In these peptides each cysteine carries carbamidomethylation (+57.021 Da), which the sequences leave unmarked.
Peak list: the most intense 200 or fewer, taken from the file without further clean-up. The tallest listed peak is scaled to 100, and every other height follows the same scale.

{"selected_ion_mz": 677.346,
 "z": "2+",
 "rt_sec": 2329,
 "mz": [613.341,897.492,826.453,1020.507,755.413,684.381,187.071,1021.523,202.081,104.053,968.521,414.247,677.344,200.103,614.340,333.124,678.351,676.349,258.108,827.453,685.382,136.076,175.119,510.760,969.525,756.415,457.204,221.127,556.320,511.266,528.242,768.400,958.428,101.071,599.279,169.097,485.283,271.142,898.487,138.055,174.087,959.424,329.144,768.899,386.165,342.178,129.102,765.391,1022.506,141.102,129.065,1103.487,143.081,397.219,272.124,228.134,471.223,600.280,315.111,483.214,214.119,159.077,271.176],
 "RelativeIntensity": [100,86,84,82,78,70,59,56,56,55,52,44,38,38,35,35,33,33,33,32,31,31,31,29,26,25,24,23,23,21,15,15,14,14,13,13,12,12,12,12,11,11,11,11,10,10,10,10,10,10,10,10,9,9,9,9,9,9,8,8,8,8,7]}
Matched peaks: y1 (175.119), y7 (613.341), y8 (684.381), y9 (755.413), y10 (826.453), y11 (897.492), y12 (968.521), b5 (386.165), b6 (457.204), b7 (528.242), b8 (599.279), precursor²⁺ (677.344), internal AP-CO (141.102), internal AA (143.081), internal GE-CO (159.077), internal AP (169.097), internal GE (187.071), internal AAA (214.119), internal GEA (258.108), internal EAA (272.124), internal GEAA (329.144), b8+i (600.280), y7+i (614.340), y8+i (685.382), y9+i (756.415), y10+i (827.453), y12+i (969.525)
Potential peptides:
1) GGEAAAAAAAAAAAPGR (prob. 90%)
PTMs: none; Calculated mass: 1352.6797 Da; Intensity explained: 54%; Bond coverage: 7 of 16; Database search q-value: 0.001

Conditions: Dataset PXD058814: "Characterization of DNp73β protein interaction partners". Taxonomy: Homo sapiens. The sample: strain: Saos-2; material: cells; genotype: adenoviral overexpression of DNp73beta; extract: co-immunoprecipitate. The peptides result from digestion with trypsin. These are HCD spectra acquired on Q Exactive HF.